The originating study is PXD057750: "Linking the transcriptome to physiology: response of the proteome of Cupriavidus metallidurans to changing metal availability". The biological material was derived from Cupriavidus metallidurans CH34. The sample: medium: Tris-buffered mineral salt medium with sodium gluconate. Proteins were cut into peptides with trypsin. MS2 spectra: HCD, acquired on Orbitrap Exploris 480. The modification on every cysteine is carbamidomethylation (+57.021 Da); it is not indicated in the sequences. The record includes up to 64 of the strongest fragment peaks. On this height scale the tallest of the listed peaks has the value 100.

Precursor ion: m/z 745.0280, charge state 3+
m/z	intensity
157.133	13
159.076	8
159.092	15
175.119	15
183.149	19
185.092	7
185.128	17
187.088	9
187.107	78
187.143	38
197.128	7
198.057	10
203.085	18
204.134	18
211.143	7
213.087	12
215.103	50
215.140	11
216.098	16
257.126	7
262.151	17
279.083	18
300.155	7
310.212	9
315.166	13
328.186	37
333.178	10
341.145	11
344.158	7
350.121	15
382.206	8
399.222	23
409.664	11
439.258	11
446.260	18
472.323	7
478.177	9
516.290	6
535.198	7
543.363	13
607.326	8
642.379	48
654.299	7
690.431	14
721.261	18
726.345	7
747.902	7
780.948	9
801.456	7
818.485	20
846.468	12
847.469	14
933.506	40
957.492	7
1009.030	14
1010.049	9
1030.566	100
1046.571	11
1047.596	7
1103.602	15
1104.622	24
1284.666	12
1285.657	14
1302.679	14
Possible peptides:
#1 MM[Oxidation]AQGADPIGNTPDQFAALIR - 55%
#2 M[Oxidation]MAQGADPIGNTPDQFAALIR - 45%
From protein: Extra-cytoplasmic Solute Receptor protein (bug, Q1LIK9); Protein positions: 295-315; Species: Cupriavidus metallidurans; Neutral mass: 2232.062 Da
Peak annotations for the leading candidate:
- y1, 175.12
- internal-AQG, 257.13
- b2, 279.08
- internal-PDQ, 341.15
- b3, 350.12
- internal-PIGN, 382.21
- y4, 472.32
- b4, 478.18
- b5, 535.20
- y5, 543.36
- y6, 690.43
- b7, 721.26
- y14-18^2, 747.90
- y7-17, 801.46
- y7, 818.49
- y8, 933.51
- y9, 1030.57
- y12-18, 1284.67
- y12-17, 1285.66
- y12, 1302.68